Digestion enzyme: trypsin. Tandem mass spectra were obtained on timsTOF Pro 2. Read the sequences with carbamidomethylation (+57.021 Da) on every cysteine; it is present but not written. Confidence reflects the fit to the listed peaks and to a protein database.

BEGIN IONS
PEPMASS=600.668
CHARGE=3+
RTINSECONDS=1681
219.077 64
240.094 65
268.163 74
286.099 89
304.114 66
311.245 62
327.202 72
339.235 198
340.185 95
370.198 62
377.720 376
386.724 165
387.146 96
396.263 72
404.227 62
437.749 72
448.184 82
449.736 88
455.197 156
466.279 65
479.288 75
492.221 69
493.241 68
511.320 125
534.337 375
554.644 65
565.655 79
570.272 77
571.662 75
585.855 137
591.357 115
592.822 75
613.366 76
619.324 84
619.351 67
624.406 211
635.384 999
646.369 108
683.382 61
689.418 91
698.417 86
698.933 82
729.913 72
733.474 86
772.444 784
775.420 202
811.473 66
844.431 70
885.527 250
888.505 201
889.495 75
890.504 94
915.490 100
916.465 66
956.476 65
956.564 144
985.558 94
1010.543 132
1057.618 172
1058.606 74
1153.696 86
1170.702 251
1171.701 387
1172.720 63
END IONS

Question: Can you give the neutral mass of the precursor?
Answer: By the relation M = (m/z − 1.00728) × 3, M is 1798.982 Da.

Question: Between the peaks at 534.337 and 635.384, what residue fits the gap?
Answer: That is a gap of 101.047, so it matches threonine (T) (residue mass 101.048).

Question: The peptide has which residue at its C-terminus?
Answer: Arginine (R)

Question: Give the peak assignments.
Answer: b3-H2O at 286.099, b3 at 304.114, int(TPK) at 327.202, y6-H2O++ at 377.720, y6++ at 386.724, b4-H2O at 387.146, y3-NH3 at 404.227, b9-NH3++ at 449.736, int(PKLTA) at 511.320, y4 at 534.337, y15+++ at 571.662, y10++ at 585.855, int(PKLTAL) at 624.406, y5 at 635.384, y12-H2O++ at 689.418, y12++ at 698.417, y6 at 772.444, b8 at 844.431, y7 at 885.527, b9 at 915.490, y8 at 956.564, b10-H2O at 1010.543, y9 at 1057.618, y10 at 1170.702

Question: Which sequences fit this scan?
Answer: SSETPKLTALHTLFVR (0.99)